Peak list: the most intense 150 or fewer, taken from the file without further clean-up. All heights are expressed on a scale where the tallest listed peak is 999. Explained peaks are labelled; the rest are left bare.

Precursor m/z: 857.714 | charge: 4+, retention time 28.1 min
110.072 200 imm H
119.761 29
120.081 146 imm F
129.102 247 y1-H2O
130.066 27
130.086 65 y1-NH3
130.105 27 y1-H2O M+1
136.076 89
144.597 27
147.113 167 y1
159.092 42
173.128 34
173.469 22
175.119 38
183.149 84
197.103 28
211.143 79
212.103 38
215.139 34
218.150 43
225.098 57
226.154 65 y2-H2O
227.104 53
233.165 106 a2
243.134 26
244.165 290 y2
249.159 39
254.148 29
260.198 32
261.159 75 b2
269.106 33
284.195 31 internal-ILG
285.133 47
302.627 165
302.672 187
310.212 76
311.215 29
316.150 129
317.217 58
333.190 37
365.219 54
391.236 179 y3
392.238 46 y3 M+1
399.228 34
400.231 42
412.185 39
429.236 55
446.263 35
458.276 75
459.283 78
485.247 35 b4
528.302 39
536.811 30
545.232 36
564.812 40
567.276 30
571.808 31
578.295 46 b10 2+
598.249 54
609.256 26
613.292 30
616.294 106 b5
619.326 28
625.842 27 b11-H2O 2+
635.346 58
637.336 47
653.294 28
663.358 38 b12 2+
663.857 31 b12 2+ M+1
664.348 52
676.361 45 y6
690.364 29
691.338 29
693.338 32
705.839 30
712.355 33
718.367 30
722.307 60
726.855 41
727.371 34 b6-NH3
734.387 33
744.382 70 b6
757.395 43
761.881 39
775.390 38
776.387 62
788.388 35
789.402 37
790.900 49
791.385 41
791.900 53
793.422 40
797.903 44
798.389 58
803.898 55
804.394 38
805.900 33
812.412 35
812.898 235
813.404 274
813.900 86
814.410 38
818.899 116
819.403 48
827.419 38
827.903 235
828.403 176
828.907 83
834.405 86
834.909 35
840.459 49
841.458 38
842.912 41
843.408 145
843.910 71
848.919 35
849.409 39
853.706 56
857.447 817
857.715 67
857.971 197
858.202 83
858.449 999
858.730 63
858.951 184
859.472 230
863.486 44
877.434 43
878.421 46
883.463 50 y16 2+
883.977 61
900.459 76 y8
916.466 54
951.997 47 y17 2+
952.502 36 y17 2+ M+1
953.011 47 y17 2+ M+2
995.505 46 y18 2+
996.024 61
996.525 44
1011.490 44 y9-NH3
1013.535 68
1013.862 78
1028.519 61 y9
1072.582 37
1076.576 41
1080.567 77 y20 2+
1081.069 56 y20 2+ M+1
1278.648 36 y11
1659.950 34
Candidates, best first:
1) IFSHMKPNSILGLSHGFLLGHLQSHGLDFPK - secure
PTMs: none
Elemental formula: C159H243N43O40S
Calculated monoisotopic mass: 3426.8023 Da
Matched intensity: 23%
Backbone bonds with an ion: 17 of 30
Source protein: Ketol-acid reductoisomerase (LOC100833488, I1HG69)
Protein's organism: Brachypodium distachyon
Order not shown by the fragments: I1-F2, S3-H4, P7-I10, G16-G20, H21-L22, S24-H25, G26-D28

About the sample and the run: The sample originates from Brachypodium distachyon. Experimental condition: material: leaf; health: healthy; extract: co-immunoprecipitation eluate, in-gel trypsin digest. enzyme=trypsin. Instrument: Q Exactive HF; fragmentation: HCD.